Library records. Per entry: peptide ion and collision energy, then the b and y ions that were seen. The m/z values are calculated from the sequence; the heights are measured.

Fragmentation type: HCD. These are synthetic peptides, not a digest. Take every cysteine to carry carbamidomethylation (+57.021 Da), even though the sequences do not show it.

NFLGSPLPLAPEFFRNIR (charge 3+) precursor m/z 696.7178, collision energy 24
1. peak 914.017 I=62 (y16^2+)
2. peak 857.475 I=100 (y15^2+)
3. peak 828.965 I=18 (y14^2+)
4. peak 785.449 I=71 (y13^2+)
5. peak 736.922 I=2 (y12^2+)
6. peak 680.380 I=10 (y11^2+)
7. peak 539.793 I=1 (y8^2+)
8. peak 519.256 I=7 (b5)
9. peak 491.267 I=1 (y7^2+)
10. peak 432.224 I=4 (b4)
11. peak 375.203 I=26 (b3)
12. peak 262.119 I=29 (b2)

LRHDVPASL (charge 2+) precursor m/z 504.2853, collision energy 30
1. peak 894.479 I=3 (y8)
2. peak 876.469 I=8 (b8)
3. peak 789.437 I=31 (b7)
4. peak 621.347 I=100 (b5)
5. peak 522.278 I=42 (b4)
6. peak 438.738 I=13 (b8^2+)
7. peak 395.222 I=24 (b7^2+)
8. peak 387.224 I=39 (y4)
9. peak 359.703 I=25 (b6^2+)
10. peak 311.177 I=14 (b5^2+)
11. peak 290.171 I=2 (y3)
12. peak 270.192 I=1 (b2)
13. peak 261.643 I=4 (b4^2+)
14. peak 219.134 I=37 (y2)
15. peak 132.102 I=17 (y1)
16. peak 110.071 I=1 (H immonium)

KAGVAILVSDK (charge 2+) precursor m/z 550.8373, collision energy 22
1. peak 972.572 I=100 (y10)
2. peak 954.562 I=22 (b10)
3. peak 901.535 I=52 (y9)
4. peak 844.514 I=5 (y8)
5. peak 839.535 I=6 (b9)
6. peak 752.503 I=18 (b8)
7. peak 745.445 I=36 (y7)
8. peak 674.408 I=10 (y6)
9. peak 653.434 I=11 (b7)
10. peak 561.324 I=18 (y5)
11. peak 540.350 I=14 (b6)
12. peak 448.240 I=11 (y4)
13. peak 427.266 I=7 (b5)
14. peak 356.229 I=23 (b4)
15. peak 349.172 I=26 (y3)
16. peak 262.140 I=10 (y2)
17. peak 200.139 I=23 (b2)
18. peak 147.113 I=23 (y1)

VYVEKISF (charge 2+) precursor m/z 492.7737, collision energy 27
1. peak 885.472 I=30 (y7)
2. peak 819.461 I=3 (b7)
3. peak 722.408 I=100 (y6)
4. peak 623.340 I=34 (y5)
5. peak 494.297 I=14 (y4)
6. peak 443.239 I=7 (y7^2+)
7. peak 362.207 I=7 (b3)
8. peak 361.708 I=3 (y6^2+)
9. peak 263.139 I=55 (b2)
10. peak 253.118 I=7 (y2)
11. peak 166.086 I=7 (y1)

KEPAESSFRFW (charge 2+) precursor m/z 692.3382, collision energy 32
1. peak 1255.574 I=10 (y10)
2. peak 1126.532 I=100 (y9)
3. peak 1029.479 I=25 (y8)
4. peak 958.442 I=27 (y7)
5. peak 829.399 I=28 (y6)
6. peak 742.367 I=8 (y5)
7. peak 655.335 I=5 (y4)
8. peak 563.769 I=39 (y9^2+)
9. peak 555.277 I=4 (b5)
10. peak 508.267 I=2 (y3)
11. peak 352.166 I=2 (y2)
12. peak 258.145 I=8 (b2)
13. peak 205.097 I=10 (y1)

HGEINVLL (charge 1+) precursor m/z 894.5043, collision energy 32
1. peak 763.410 I=44 (b7)
2. peak 650.326 I=100 (b6)
3. peak 551.257 I=69 (b5)
4. peak 437.214 I=49 (b4)
5. peak 324.130 I=66 (b3)
6. peak 245.186 I=2 (y2)
7. peak 195.088 I=29 (b2)
8. peak 132.102 I=2 (y1)

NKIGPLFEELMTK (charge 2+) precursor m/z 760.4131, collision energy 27
1. peak 1373.713 I=2 (b12)
2. peak 1277.681 I=58 (y11)
3. peak 1272.666 I=4 (b11)
4. peak 1164.597 I=100 (y10)
5. peak 1141.625 I=3 (b10)
6. peak 1107.575 I=28 (y9)
7. peak 1028.541 I=3 (b9)
8. peak 1010.523 I=2 (y8)
9. peak 899.499 I=4 (b8)
10. peak 897.439 I=5 (y7)
11. peak 770.456 I=2 (b7)
12. peak 750.370 I=5 (y6)
13. peak 703.392 I=12 (y12^2+)
14. peak 639.344 I=2 (y11^2+)
15. peak 623.388 I=2 (b6)
16. peak 621.328 I=3 (y5)
17. peak 582.802 I=1 (y10^2+)
18. peak 554.291 I=2 (y9^2+)
19. peak 492.285 I=6 (y4)
20. peak 413.251 I=15 (b4)
21. peak 379.201 I=4 (y3)
22. peak 356.229 I=53 (b3)
23. peak 248.160 I=9 (y2)
24. peak 243.145 I=47 (b2)
25. peak 147.113 I=6 (y1)

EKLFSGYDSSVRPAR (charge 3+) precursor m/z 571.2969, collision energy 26
1. peak 940.441 I=2 (b8)
2. peak 727.873 I=100 (y13^2+)
3. peak 671.331 I=92 (y12^2+)
4. peak 597.797 I=63 (y11^2+)
5. peak 554.281 I=26 (y10^2+)
6. peak 525.770 I=3 (y9^2+)
7. peak 518.297 I=4 (b4)
8. peak 444.238 I=2 (y8^2+)
9. peak 386.725 I=19 (y7^2+)
10. peak 371.229 I=18 (b3)
11. peak 343.209 I=1 (y3)
12. peak 258.145 I=7 (b2)

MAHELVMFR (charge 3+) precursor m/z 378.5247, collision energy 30
1. peak 794.423 I=29 (y6)
2. peak 681.339 I=5 (b6)
3. peak 665.380 I=16 (y5)
4. peak 582.270 I=25 (b5)
5. peak 552.296 I=26 (y4)
6. peak 501.763 I=3 (y8^2+)
7. peak 469.186 I=39 (b4)
8. peak 466.245 I=13 (y7^2+)
9. peak 453.228 I=100 (y3)
10. peak 340.144 I=22 (b3)
11. peak 322.187 I=45 (y2)
12. peak 203.085 I=1 (b2)
13. peak 175.119 I=45 (y1)

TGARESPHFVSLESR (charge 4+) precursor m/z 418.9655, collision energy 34
1. peak 837.446 I=23 (y7)
2. peak 836.401 I=22 (b8)
3. peak 690.378 I=21 (y6)
4. peak 602.289 I=25 (b6)
5. peak 591.310 I=47 (y5)
6. peak 585.289 I=8 (b11^2+)
7. peak 541.773 I=7 (b10^2+)
8. peak 524.602 I=10 (y14^3+)
9. peak 504.278 I=16 (y4)
10. peak 492.238 I=55 (b9^2+)
11. peak 418.704 I=100 (b8^2+)
12. peak 391.194 I=68 (y3)
13. peak 350.175 I=14 (b7^2+)
14. peak 262.151 I=90 (y2)
15. peak 175.119 I=78 (y1)
16. peak 159.076 I=14 (b2)

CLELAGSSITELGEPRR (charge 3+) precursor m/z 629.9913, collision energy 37
1. peak 957.511 I=7 (y8)
2. peak 864.468 I=8 (y16^2+)
3. peak 807.926 I=100 (y15^2+)
4. peak 743.405 I=69 (y14^2+)
5. peak 686.863 I=88 (y13^2+)
6. peak 651.344 I=79 (y12^2+)
7. peak 622.833 I=18 (y11^2+)
8. peak 614.337 I=6 (y5)
9. peak 579.317 I=9 (y10^2+)
10. peak 479.259 I=6 (y8^2+)
11. peak 428.273 I=34 (y3)
12. peak 403.165 I=43 (b3)
13. peak 364.214 I=6 (y6^2+)
14. peak 274.122 I=46 (b2)
15. peak 175.119 I=42 (y1)

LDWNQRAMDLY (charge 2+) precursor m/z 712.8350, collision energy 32
1. peak 1243.589 I=14 (b10)
2. peak 1196.552 I=13 (y9)
3. peak 1130.505 I=100 (b9)
4. peak 1015.478 I=29 (b8)
5. peak 1010.472 I=44 (y8)
6. peak 896.429 I=17 (y7)
7. peak 884.437 I=11 (b7)
8. peak 813.400 I=8 (b6)
9. peak 768.371 I=17 (y6)
10. peak 565.756 I=22 (b9^2+)
11. peak 295.165 I=29 (y2)
12. peak 229.118 I=33 (b2)
13. peak 182.081 I=83 (y1)

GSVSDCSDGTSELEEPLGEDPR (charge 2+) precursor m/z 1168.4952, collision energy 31
1. peak 1730.771 I=2 (y16)
2. peak 1643.740 I=3 (y15)
3. peak 1528.713 I=5 (y14)
4. peak 1471.691 I=2 (y13)
5. peak 1370.643 I=8 (y12)
6. peak 1283.611 I=3 (y11)
7. peak 1154.569 I=8 (y10)
8. peak 1041.485 I=10 (y9)
9. peak 966.347 I=1 (b10)
10. peak 912.442 I=10 (y8)
11. peak 808.278 I=1 (b8)
12. peak 783.400 I=35 (y7)
13. peak 686.347 I=1 (y6)
14. peak 573.263 I=8 (y5)
15. peak 446.188 I=2 (b5)
16. peak 387.199 I=2 (y3)
17. peak 331.161 I=2 (b4)
18. peak 272.172 I=100 (y2)
19. peak 244.129 I=1 (b3)
20. peak 175.119 I=6 (y1)